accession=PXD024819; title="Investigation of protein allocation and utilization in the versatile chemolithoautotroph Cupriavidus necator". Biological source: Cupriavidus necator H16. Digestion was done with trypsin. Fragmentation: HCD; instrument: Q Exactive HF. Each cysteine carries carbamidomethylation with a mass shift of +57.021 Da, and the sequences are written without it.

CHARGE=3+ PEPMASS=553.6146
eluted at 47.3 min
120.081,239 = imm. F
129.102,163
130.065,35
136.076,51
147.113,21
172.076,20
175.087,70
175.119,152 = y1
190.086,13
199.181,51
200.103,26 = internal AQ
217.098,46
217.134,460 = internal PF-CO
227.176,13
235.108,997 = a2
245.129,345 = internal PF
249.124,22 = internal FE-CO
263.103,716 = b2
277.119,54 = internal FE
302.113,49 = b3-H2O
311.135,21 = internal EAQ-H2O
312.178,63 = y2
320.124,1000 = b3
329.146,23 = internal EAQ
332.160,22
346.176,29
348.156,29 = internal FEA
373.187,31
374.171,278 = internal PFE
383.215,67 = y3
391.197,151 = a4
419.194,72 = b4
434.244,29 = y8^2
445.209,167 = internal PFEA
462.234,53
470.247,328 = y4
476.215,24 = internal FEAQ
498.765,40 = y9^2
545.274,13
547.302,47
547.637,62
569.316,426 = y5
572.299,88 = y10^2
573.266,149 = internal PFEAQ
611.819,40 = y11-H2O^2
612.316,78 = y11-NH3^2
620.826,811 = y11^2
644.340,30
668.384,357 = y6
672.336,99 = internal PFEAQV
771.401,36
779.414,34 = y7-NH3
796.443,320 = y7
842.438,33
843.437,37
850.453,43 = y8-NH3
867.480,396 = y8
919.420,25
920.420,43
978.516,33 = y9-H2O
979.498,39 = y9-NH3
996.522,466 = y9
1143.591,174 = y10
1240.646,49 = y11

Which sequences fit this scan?
  DFGVPFEAQVVSAHR 0.99

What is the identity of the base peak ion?
The peak at m/z 320.124 is the ion b3, which here means the first 3 residues (DFG), charge 1+.

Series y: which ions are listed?
y1, y2, y3, y4, y5, y6, y7, y8, y9, y10 and y11.

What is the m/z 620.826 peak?
The peak at m/z 620.826 is the ion y11^2, which here means the last 11 residues (PFEAQVVSAHR), charge 2+.